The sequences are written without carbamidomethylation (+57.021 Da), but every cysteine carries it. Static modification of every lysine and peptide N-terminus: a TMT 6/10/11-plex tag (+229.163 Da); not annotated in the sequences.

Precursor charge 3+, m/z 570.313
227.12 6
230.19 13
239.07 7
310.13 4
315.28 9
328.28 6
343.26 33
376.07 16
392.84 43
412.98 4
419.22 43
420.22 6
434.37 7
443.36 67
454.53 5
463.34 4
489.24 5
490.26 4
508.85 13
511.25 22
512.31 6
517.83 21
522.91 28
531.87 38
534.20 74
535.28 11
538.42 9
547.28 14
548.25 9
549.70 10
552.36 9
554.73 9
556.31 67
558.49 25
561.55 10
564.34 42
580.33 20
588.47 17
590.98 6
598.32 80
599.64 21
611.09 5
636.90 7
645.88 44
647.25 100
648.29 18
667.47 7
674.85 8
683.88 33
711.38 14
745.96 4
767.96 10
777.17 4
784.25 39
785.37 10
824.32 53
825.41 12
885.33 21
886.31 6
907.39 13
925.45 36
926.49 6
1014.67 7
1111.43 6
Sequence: LPASPETHLDMLR - firm
Theoretical neutral mass: 1707.9181 Da | Source protein: Receptor tyrosine-protein kinase erbB-2 (ERBB2, P04626) | Position in protein: 35-47 | Precursor neutral mass: 1707.917 Da | Order not shown by the fragments: P2-A3, P5-E6
Labelled peaks: b(1) (343.26) | y(6)++ (392.84) | y(3) (419.22) | y(3) M+1 (420.22) | y(7)++ (443.36) | b(7)++ (463.34) | b(3) (511.25) | b(3) M+1 (512.31) | b(8)-H2O++ (522.91) | b(8)++ (531.87) | y(4) (534.20) | y(4) M+1 (535.28) | y(9)-H2O++ (547.28) | y(9)++ (556.31) | parent-H2O+++ (564.34) | b(4)-H2O (580.33) | b(9)++ (588.47) | b(4) (598.32) | y(10)++ (599.64) | b(10)-H2O++ (636.90) | b(10)++ (645.88) | y(5) (647.25) | y(5) M+1 (648.29) | y(12)-H2O++ (674.85) | y(12)++ (683.88) | b(11)++ (711.38) | b(12)++ (767.96) | y(6) (784.25) | y(6) M+1 (785.37) | b(6) (824.32) | b(6) M+1 (825.41) | y(7) (885.33) | y(7) M+1 (886.31) | b(7)-H2O (907.39) | b(7) (925.45) | b(7) M+1 (926.49) | y(9) (1111.43)

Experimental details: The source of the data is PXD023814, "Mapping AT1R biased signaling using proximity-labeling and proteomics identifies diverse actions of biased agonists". Sample origin: Homo sapiens. Sample details: material: cells (streptavidin-enriched proximity-labeled proteins); genotype: doxycycline-inducible AT1R-APEX overexpression; extract: biotin-streptavidin enrichment; method: TMT multiplexed labeling, Orbitrap. Peptides were generated by digestion with trypsin. Precursor fragmentation: CID. Expect fragment mass errors of up to 0.5 m/z.